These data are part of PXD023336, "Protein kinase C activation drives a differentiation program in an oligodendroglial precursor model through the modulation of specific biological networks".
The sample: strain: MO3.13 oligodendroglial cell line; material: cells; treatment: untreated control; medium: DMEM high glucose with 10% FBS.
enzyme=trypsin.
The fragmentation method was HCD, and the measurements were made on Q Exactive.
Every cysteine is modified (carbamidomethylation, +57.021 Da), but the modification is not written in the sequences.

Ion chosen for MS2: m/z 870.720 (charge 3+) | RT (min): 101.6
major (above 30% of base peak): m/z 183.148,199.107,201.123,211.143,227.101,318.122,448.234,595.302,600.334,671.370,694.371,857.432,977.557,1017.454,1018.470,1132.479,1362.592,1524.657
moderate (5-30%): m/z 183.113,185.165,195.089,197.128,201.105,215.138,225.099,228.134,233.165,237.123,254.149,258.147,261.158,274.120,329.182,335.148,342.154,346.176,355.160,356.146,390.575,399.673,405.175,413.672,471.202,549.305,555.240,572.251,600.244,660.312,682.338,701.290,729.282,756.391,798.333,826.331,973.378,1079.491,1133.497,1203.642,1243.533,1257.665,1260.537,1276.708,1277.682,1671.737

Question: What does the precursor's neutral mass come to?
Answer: Applying (m/z − 1.00728) × 3 yields 2609.138 Da.

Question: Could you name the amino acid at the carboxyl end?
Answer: Arginine, written R.

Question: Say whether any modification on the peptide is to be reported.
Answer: Nope.

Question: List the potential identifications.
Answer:
1) LPEEEFGHFYTQDCYVFLCR (99%)

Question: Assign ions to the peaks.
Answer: 335.148 (y2) | 448.234 (y3) | 595.302 (y4) | 694.371 (y5) | 857.432 (y6) | 1017.454 (y7) | 1132.479 (y8) | 1260.537 (y9) | 1524.657 (y11) | 1671.737 (y12) | 211.143 (b2) | 318.122 (y2-NH3) | 1243.533 (y9-NH3) | 183.148 (a2) | 342.154 (int. FGH) | 356.146 (int. PEE)

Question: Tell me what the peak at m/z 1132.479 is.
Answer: m/z 1132.479: y8, the last 8 residues (DCYVFLCR), charge 1+.

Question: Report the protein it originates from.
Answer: Protein flightless-1 homolog (FLII, Q13045), residues 920 to 939.